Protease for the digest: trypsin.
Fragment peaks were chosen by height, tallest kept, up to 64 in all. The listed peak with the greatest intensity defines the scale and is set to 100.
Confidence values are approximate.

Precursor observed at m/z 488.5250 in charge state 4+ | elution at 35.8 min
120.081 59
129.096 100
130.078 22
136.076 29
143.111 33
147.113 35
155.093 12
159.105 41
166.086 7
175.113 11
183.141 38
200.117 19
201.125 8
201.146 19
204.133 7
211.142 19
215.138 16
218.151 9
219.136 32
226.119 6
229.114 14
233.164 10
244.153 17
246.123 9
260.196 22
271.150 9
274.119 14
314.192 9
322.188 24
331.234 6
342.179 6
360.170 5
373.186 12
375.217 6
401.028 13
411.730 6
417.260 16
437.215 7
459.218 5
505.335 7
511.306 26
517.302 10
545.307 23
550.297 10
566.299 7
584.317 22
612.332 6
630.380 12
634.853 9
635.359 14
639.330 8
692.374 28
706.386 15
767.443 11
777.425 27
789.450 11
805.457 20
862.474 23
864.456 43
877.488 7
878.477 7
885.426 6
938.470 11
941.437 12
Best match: AGAAAKNVPLYQHLADLAK (99%)
Modified residues: none | Chemical formula: C88H143N25O25 | Calculated mass: 1950.0687 Da | Bond coverage: 9 of 18 | Neutral mass: 1950.071 Da
Identified fragments:
y1 +K	147.113
y2 +A	218.151
y3 +L	331.234
y5 +AD	517.302
y6 +L	630.380
y7 +H	767.443
y11++	634.853
y14++ +KNV	805.457
b5	342.179
b7 +KN	584.317
y2-NH3	201.125
y7-H2O++	375.217
y8-H2O	877.488
y8-NH3	878.477
b7-H2O	566.299
immonium Y	136.076
Likely interfering peptide: ISAGVIDFR/2 at m/z 489.27, with y2 322.188, y3 437.215, y4 550.297, y6 706.386, y7 777.425, y8 864.456